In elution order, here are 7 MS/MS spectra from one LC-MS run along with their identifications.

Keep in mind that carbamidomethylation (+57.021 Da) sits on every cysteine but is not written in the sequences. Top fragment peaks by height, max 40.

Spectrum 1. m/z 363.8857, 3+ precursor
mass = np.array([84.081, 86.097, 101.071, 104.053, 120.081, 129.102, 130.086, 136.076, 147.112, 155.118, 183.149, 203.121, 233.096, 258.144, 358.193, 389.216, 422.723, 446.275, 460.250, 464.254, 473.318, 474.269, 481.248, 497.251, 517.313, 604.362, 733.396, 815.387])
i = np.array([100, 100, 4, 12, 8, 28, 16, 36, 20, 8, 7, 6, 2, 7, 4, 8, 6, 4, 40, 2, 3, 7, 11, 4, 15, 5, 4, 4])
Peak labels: imm(K-NH3) 84.081 | imm(L/I) 86.097 | imm(Q) 101.071 | imm(F) 120.081 | y1-H2O 129.102 | y1-NH3 130.086 | y1 147.112 | y2-NH3 258.144 | y3 389.216 | b4 446.275 | y4 460.250 | b5 517.313
Rank 1: AKVFAIANQK - 0.99

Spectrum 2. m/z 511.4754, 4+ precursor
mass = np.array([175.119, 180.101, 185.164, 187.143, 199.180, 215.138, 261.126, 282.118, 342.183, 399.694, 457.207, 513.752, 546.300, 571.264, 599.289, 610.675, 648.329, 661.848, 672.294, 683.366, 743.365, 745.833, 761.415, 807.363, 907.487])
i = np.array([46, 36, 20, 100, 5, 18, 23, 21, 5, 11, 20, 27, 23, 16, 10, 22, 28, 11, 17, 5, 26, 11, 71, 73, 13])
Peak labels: y1 175.119 | int. GSH 282.118 | y6^2+ 342.183 | y7^2+ 399.694 | y8^2+ 457.207 | y9^2+ 513.752 | y5 546.300 | y10^2+ 571.264 | y12^2+ 672.294 | y13^2+ 745.833
Rank 1: GDGSHVFSDDLDDHNSAVR - 0.99

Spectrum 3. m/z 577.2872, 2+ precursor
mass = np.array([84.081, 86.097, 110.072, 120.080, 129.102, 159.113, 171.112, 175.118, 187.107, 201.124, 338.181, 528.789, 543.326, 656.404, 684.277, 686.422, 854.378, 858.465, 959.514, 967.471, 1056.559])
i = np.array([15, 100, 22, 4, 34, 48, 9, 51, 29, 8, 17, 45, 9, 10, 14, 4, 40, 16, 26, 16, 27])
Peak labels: imm(L/I) 86.097 | a2 159.113 | int. IG 171.112 | y1 175.118 | b2 187.107 | y2 338.181 | y5 684.277 | y7 854.378 | y8 967.471
Rank 1: SVIGLCADYR - 0.85; or SVLGLCADYR - 0.10

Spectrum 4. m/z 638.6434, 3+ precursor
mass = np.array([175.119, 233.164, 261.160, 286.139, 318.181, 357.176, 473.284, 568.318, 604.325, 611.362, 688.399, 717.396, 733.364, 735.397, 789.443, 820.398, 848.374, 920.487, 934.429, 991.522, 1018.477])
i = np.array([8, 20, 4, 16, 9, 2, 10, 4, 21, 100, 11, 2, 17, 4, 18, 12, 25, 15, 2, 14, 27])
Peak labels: y1 175.119 | y4 473.284 | y5 604.325 | b7-H2O 717.396 | y6 733.364 | b7 735.397 | y7 820.398 | y8 934.429
Rank 1: KATVTFSMNNSEMNAIR - 0.90

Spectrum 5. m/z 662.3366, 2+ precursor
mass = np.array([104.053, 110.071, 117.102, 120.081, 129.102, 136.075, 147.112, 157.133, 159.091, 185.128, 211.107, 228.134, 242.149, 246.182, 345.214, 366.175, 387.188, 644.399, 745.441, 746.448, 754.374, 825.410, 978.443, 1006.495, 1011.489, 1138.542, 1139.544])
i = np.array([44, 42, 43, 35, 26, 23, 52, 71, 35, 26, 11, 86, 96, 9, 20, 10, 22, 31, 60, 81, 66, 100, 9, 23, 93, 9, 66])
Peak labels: imm(Y) 136.075 | a2 157.133 | imm(W) 159.091 | b2 185.128 | b3 242.149 | y6 754.374 | y7 825.410 | y8 1011.489 | y10 1139.544
Rank 1: ALGAWATIDYSR - 0.90

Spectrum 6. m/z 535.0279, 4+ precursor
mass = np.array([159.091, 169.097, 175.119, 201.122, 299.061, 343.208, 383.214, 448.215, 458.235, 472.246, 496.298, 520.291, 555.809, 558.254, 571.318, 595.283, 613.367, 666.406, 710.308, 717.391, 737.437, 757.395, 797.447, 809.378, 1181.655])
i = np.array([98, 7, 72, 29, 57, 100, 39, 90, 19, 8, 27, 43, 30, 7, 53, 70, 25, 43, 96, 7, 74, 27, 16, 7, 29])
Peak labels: y1 175.119 | int. SL 201.122 | y4 448.215 | b9^2+ 520.291 | b10^2+ 555.809 | y5 595.283 | b5 613.367 | y6 710.308 | b7 797.447 | y7 809.378 | b11 1181.655
Rank 1: ITRIEPSLEAAFVDFGSER - 0.99

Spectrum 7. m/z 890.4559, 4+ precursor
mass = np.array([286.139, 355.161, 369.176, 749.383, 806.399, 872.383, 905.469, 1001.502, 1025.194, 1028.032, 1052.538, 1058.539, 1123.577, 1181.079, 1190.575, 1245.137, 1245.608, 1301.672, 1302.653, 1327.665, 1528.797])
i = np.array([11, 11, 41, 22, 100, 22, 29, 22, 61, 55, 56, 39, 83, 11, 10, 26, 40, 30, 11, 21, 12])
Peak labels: b3 286.139 | b4-H2O 369.176 | y7 749.383 | y8 806.399 | y9 905.469 | y29^3+ 1001.502 | y30^3+ 1025.194 | y10 1052.538 | y11 1123.577 | y24^2+ 1245.137 | b25-NH3^2+ 1245.608 | y25^2+ 1301.672 | y13 1327.665
Rank 1: LDGTVADATLLEDGFLKTDAGKGFAFVGPAFTDAK - 0.90

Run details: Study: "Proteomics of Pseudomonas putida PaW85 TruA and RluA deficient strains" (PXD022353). The sample is from Pseudomonas putida KT2440. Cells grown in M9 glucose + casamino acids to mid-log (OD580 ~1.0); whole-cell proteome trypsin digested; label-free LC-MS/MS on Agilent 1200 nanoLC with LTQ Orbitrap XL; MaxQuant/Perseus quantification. Experimental condition: strain: PaW85 (KT2440 isogenic); material: whole cells; genotype: wild type; medium: M9 glucose + casamino acids; time: mid-log phase. Proteolysis: trypsin. The data come from LTQ Orbitrap XL.